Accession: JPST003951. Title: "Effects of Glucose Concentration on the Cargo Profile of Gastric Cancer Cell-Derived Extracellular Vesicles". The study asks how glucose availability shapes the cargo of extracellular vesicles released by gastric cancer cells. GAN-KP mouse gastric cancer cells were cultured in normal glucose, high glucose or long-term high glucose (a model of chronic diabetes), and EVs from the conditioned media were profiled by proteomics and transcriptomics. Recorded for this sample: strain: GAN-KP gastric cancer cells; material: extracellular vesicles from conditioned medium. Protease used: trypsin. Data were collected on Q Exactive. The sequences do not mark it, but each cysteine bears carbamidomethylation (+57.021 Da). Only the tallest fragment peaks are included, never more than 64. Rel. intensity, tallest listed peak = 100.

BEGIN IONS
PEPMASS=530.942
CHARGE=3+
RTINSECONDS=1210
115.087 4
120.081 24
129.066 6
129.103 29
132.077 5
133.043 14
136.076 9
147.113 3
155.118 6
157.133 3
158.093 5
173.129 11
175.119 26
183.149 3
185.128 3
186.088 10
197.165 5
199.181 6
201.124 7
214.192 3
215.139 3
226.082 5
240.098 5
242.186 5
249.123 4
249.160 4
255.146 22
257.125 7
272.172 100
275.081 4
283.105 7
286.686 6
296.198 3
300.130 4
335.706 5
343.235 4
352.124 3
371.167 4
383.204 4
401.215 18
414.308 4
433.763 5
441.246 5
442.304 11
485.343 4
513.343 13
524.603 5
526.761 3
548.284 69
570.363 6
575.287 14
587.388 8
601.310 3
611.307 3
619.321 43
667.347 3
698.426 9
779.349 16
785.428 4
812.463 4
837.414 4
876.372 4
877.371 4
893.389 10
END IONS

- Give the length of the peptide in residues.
  A total of 14 residues.

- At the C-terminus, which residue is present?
  Arginine, written R.

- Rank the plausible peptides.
  KITVAGQNCAFEPR (near certain, 99%)

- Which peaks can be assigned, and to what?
  m/z 175.12: y(1)
m/z 272.17: y(2)
m/z 401.22: y(3)
m/z 548.28: y(4)
m/z 619.32: y(5)
m/z 779.35: y(6)
m/z 893.39: y(7)
m/z 242.19: b(2)
m/z 343.24: b(3)
m/z 442.30: b(4)
m/z 513.34: b(5)
m/z 570.36: b(6)
m/z 698.43: b(7)
m/z 812.46: b(8)
m/z 158.09: y(1)-NH3
m/z 255.15: y(2)-NH3
m/z 383.20: y(3)-H2O
m/z 601.31: y(5)-H2O
m/z 876.37: y(7)-NH3
m/z 214.19: a(2)
m/z 414.31: a(4)
m/z 485.34: a(5)
m/z 129.07: int(AG)
m/z 173.13: int(TV-CO)
m/z 186.09: int(GQ)
m/z 201.12: int(TV)
m/z 215.14: int(IT)
m/z 257.13: int(AGQ)
m/z 275.08: int(NC)
m/z 300.13: int(GQN)
m/z 371.17: int(AGQN)
m/z 120.08: imm(F)
m/z 133.04: imm(C(cam))
m/z 877.37: y(7)-NH3 M+1

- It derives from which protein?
  Plexin-B2 (Plxnb2, B2RXS4), residues 840 to 853.